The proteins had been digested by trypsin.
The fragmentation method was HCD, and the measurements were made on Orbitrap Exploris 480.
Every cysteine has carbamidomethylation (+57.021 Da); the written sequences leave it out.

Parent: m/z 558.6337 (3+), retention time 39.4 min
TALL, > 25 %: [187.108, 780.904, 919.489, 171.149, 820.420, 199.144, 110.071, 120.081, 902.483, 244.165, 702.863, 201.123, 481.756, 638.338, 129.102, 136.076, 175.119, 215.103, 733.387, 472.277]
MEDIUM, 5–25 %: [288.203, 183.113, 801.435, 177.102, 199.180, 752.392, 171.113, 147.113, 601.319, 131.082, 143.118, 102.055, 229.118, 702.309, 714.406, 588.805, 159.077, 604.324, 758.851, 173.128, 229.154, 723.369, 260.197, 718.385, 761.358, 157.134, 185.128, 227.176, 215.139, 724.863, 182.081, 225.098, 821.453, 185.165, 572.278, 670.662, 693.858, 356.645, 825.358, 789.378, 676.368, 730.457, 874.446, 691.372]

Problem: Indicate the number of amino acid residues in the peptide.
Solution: Its length is 14 residues.

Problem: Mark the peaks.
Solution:
175.119: y(1) +R
288.203: y(2) +L
481.756: y(7)²⁺
588.805: y(9)²⁺ +VD
638.338: y(10)²⁺ +V
702.863: y(11)²⁺ +E
752.392: y(12)²⁺ +V
780.904: y(13)²⁺ +G
171.113: b(2) +LG
143.118: a(2)
102.055: immonium E
136.076: immonium Y

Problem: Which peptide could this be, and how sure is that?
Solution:
  LGVEVVDERPYELR (99%)

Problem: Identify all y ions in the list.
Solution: y1, y2, y7, y9, y10, y11, y12 and y13.

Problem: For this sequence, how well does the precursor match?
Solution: By calculation the m/z is 558.6334, which means an error of +0.5 ppm.